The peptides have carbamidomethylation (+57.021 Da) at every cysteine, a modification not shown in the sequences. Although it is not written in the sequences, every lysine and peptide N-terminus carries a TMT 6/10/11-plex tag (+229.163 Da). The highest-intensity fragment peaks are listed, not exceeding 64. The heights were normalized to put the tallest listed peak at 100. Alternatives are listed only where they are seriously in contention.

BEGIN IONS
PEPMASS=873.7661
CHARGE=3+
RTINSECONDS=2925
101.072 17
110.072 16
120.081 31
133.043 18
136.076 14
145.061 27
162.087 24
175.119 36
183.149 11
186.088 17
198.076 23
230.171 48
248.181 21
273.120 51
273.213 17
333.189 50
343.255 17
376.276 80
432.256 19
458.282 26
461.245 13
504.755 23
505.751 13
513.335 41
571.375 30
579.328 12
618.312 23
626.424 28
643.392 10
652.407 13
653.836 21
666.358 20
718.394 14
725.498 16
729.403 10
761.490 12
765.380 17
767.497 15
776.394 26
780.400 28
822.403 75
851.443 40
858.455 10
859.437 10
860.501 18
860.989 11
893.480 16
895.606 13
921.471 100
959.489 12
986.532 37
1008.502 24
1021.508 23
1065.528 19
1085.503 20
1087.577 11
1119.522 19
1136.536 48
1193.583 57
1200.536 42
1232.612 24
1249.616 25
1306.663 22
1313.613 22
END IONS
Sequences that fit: {"LCDFGVSGQLIDSM[Oxidation]ANSFVGTR": "very strong"}
Precursor mass error: +3.6 ppm
Matched intensity: 59%
Bond coverage: 18 of 21
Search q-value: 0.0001
Order taken from the database: C2-D3, S13-M14, G20-T21
Ions assigned: 175.119 (y1); 333.189 (y3); 432.256 (y4); 579.328 (y5); 666.358 (y6); 780.400 (y7); 851.443 (y8); 1085.503 (y10); 1200.536 (y11); 1313.613 (y12); 343.255 (b1); 618.312 (b3); 765.380 (b4); 822.403 (b5); 921.471 (b6); 1008.502 (b7); 1065.528 (b8); 1193.583 (b9); 1306.663 (b10); 1021.508 (y10-CH4SO); 1136.536 (y11-CH4SO); 1249.616 (y12-CH4SO); 893.480 (a6); 145.061 (internal SG); 186.088 (internal GQ); 273.120 (internal SGQ); 101.072 (Q immonium); 120.081 (F immonium); 133.043 (C(cam) immonium); 230.171 (tag ion)

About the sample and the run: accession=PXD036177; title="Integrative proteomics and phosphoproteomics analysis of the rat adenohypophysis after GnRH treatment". Sampled organism(s): Rattus norvegicus. Sample conditions: material: adenohypophysis; multiplexed conditions: negative control and GnRH (gonadorelin) treated. Proteolytic enzyme: trypsin. Note that the data were acquired on Q Exactive HF with HCD fragmentation.